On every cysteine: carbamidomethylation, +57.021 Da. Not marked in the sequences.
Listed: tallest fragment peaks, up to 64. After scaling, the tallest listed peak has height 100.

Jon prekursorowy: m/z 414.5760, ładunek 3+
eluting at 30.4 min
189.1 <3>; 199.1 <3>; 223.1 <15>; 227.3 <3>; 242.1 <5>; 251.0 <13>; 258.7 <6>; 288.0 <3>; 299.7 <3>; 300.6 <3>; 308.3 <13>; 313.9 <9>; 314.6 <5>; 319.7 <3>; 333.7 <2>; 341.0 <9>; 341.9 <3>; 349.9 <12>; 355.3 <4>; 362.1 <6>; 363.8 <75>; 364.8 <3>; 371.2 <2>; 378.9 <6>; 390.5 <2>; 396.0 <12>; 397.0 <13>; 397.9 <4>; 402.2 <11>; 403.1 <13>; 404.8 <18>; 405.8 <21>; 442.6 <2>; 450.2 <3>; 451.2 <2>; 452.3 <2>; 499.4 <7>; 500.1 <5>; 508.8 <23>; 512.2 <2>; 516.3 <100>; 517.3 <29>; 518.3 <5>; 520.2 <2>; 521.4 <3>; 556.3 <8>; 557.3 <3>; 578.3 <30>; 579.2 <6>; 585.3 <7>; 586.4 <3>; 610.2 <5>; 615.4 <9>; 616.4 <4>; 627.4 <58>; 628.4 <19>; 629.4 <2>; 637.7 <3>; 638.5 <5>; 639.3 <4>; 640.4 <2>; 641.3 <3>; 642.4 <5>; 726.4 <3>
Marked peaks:
402.2 y3
516.3 y4
615.4 y5
308.3 y5++
556.3 b5
627.4 b6
726.4 b7
363.8 b7++
517.3 y4 isotope
616.4 y5 isotope
628.4 b6 isotope
Match: KAIENAVNNLR (50%); KALENAVNNLR (50%)

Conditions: Proteolytic enzyme: trypsin. How were the spectra acquired? On Orbitrap Fusion, using CID. Fragment masses are of low resolution, good to about 0.5 m/z.